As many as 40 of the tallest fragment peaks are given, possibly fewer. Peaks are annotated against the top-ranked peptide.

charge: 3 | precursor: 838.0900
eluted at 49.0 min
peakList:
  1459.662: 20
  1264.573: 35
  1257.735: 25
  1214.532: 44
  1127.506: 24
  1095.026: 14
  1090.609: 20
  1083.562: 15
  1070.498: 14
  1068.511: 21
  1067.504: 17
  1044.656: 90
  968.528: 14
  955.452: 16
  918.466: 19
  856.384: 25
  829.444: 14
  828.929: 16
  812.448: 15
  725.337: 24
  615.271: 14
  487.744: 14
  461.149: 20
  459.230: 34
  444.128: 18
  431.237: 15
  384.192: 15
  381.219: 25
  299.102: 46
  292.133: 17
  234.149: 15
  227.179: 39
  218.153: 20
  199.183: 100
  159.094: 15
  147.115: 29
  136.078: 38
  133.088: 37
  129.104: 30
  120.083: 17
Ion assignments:
147.115 y1 +K
218.153 y2 +A
968.528 y10
1083.562 y11 +N(deam)
1459.662 y14 +TC(cam)D
227.179 b2 +LI
129.104 y1-H2O
199.183 a2
Call: LIEDGAELIVTC(cam)DN(deam)GVSGHEAIAK
Certainty: strong
Calculated mass: 2511.2163 Da; Error: +12.7 ppm; Intensity explained: 26%; Bonds covered: 6 of 23; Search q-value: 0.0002

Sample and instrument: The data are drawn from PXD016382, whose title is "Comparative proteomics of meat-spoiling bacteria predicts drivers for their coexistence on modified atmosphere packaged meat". Sample details: material: bacterial cells; medium: meat simulation medium; time: exponential growth phase. Digestion enzyme: trypsin. The mass spectrometer used was Q Exactive HF-X, with HCD as the fragmentation method.